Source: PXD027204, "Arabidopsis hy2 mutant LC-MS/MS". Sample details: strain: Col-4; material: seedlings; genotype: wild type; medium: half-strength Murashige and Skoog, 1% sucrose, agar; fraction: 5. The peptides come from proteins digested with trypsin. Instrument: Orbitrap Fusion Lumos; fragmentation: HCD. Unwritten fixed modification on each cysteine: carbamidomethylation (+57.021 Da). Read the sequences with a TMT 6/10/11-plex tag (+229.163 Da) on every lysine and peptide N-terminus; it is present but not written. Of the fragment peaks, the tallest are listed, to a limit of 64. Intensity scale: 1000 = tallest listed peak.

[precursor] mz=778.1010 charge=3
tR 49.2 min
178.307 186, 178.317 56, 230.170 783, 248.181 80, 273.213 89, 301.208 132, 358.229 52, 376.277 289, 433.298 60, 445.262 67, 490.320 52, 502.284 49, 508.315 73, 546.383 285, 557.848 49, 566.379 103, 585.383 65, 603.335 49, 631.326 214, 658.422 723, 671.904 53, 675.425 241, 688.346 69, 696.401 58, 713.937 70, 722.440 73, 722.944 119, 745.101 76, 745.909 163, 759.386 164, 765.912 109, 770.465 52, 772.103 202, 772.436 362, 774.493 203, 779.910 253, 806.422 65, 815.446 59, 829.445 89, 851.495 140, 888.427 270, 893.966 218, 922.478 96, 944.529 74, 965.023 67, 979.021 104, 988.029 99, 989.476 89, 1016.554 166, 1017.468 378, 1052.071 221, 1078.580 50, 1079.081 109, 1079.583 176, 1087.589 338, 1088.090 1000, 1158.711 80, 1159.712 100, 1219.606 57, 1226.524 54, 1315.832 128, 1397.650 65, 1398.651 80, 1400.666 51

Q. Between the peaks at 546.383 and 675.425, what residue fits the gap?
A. The residue mass of glutamate (E) is 129.043, which matches the gap of 129.042.

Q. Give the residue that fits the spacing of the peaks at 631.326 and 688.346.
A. Between the peaks lies a gap of 57.020, matching glycine (G), for which the residue mass is 57.021.

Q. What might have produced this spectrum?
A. AGSGEGAEEPSKVEGLK
ID confidence: good, 90%

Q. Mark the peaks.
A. whole tag 230.170, a1 273.213, b1 301.208, b2 358.229, y1 376.277, b3 445.262, b4 502.284, y3 546.383, y6^2+ 566.379, a5 603.335, b5 631.326, y8^2+ 658.422, y4 675.425, b6 688.346, y9-H2O^2+ 713.937, y9^2+ 722.944, b7 759.386, internal PSKVE 770.465, prec-H2O^3+ 772.103, prec-NH3^3+ 772.436, y5 774.493, b12^2+ 779.910, b13^2+ 829.445, y12^2+ 851.495, b8 888.427, b14^2+ 893.966, b15^2+ 922.478, y14^2+ 944.529, b16^2+ 979.021, a9 989.476, y16^2+ 1016.554, b9 1017.468, y8 1315.832